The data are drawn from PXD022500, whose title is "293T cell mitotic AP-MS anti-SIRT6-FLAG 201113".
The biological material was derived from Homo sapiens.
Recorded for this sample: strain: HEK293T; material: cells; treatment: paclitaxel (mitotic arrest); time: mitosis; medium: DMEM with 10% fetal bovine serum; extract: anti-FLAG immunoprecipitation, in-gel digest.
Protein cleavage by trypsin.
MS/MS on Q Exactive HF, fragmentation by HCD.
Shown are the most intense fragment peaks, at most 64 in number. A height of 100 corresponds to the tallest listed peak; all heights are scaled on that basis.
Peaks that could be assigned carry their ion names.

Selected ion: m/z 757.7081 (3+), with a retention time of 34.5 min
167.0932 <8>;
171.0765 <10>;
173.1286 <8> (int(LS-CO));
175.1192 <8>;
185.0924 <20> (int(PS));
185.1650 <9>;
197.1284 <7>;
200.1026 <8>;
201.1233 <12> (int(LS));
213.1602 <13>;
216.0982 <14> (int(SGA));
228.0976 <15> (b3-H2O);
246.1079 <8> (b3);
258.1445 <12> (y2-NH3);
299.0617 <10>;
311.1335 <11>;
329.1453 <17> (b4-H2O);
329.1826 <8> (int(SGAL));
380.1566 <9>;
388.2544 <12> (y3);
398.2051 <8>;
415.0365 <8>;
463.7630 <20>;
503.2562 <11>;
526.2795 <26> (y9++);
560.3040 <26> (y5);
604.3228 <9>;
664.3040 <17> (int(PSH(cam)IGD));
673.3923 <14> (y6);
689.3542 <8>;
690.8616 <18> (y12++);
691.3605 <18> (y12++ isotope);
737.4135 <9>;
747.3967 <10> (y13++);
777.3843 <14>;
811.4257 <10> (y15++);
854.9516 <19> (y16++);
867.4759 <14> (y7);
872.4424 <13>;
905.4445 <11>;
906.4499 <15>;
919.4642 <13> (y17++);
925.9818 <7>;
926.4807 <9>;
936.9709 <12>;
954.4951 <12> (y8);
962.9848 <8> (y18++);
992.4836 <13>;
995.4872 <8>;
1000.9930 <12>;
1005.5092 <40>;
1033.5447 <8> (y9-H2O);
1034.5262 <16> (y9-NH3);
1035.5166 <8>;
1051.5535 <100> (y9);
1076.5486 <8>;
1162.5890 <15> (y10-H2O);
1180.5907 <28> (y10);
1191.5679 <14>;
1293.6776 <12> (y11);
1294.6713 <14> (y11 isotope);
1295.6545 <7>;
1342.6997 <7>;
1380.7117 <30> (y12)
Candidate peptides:
  SGTTSESGALSLEPSH(cam)IGDLQK, probability 90%
Calculated monoisotopic mass: 2270.1026 Da; Explained intensity: 60%; Bond coverage: 15 of 21; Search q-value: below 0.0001; Protein: FMR1-interacting protein NUFIP2 (NUFIP2, Q7Z417); Protein positions: 582-603; Order not shown by the fragments: S1-T3, G8-A9, G18-D19, L20-K22